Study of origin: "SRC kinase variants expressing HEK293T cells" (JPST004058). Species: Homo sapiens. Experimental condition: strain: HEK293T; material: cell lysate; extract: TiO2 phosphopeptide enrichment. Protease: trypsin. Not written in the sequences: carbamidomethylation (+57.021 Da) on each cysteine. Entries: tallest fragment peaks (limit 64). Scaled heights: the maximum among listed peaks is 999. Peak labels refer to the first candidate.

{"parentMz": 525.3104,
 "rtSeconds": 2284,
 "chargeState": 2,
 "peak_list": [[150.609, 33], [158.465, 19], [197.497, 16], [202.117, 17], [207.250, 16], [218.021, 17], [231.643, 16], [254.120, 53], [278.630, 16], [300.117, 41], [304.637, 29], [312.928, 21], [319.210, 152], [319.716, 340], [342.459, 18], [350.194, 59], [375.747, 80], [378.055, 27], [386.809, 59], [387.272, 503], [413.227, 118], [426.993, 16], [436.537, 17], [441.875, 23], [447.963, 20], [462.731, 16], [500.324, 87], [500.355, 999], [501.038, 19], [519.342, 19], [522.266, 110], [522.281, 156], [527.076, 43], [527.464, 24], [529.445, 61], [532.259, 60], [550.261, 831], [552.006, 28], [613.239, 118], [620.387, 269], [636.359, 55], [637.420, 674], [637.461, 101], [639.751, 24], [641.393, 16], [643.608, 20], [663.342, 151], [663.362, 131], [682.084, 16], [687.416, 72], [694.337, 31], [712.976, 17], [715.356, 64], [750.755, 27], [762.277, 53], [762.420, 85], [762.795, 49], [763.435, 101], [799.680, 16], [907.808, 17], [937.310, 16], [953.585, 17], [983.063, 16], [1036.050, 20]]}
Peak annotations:
- y(3), 387.272
- y(4), 500.355
- b(5), 550.261
- b(6), 663.342
- b(7), 762.420
- b(5)-H2O, 532.259
- a(5), 522.266
Call: S[Phospho]GLLVLVIR
Estimated confidence: leaning
Precursor neutral mass: 1048.606 Da